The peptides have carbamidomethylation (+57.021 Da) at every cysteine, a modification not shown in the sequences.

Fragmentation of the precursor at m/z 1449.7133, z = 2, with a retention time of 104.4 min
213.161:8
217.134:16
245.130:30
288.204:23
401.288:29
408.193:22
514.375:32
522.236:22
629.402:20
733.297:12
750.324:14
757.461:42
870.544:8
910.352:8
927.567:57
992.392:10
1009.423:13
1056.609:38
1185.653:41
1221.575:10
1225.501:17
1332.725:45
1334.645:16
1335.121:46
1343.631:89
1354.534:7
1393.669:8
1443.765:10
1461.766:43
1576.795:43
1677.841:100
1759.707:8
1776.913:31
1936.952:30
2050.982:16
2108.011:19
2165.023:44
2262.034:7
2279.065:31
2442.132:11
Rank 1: IVPFYNGGNCVTDEFEEGIQDIILR
Match confidence: firm, 99%
PTMs: only the fixed ones | Calculated mass: 2897.3906 Da | Error: +7.4 ppm | Backbone bonds with an ion: 21 of 24 | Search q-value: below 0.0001 | Protein match: BAG family molecular chaperone regulator 5 (BAG5, Q9UL15) | Protein's organism: Homo sapiens | Stretches of unproven order: I1-V2, P3-F4, L24-R25
Matched peaks:
213.161 → b2
217.134 → internal-PF-CO
245.130 → internal-PF
288.204 → y2
401.288 → y3
408.193 → internal-PFY
514.375 → y4
522.236 → internal-PFYN
629.402 → y5
757.461 → y6
870.544 → y7
927.567 → y8
1056.609 → y9
1185.653 → y10
1221.575 → b11
1332.725 → y11
1335.121 → y23-NH3^2
1343.631 → y23^2
1443.765 → y12-H2O
1461.766 → y12
1576.795 → y13
1677.841 → y14
1776.913 → y15
1936.952 → y16
2050.982 → y17
2108.011 → y18
2165.023 → y19
2262.034 → y20-NH3
2279.065 → y20
2442.132 → y21

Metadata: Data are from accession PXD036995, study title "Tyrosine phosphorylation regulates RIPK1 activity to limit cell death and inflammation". The specimen is from Homo sapiens. The sample: strain: HEK293T; material: cells; genotype: overexpression of Flag-tagged human RIPK1; treatment: anti-Flag pull-down of Flag-RIPK1; extract: anti-Flag immunoprecipitate, in-gel tryptic digest. Proteolysis was carried out with trypsin. Acquisition: HCD on Orbitrap Fusion.